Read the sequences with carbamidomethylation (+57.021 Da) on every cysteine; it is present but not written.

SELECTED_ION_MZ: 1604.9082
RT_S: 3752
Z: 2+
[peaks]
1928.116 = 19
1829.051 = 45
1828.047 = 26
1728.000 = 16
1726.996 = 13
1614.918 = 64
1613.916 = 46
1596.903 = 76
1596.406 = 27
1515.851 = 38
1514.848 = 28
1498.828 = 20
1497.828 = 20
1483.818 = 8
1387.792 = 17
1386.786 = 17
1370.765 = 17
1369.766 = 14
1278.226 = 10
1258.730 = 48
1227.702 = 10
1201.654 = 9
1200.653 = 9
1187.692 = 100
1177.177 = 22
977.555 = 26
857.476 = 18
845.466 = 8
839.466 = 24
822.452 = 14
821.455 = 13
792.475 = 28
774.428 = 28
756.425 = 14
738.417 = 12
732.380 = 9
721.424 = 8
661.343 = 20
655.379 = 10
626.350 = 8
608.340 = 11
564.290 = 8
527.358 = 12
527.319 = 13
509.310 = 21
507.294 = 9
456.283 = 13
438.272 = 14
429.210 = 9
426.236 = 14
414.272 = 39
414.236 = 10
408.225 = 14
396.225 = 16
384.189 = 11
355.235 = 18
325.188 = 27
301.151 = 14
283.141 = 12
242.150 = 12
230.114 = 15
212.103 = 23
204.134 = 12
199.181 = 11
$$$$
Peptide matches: no reliable match

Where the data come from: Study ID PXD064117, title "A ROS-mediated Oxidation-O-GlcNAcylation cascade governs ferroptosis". The material is from Homo sapiens. Recorded for this sample: material: immunoprecipitated FOXK2 protein; extract: FOXK2 immunoprecipitation, S-Trap digest. Proteolysis was carried out with trypsin. Acquisition details: instrument Orbitrap Fusion Lumos, fragmentation HCD.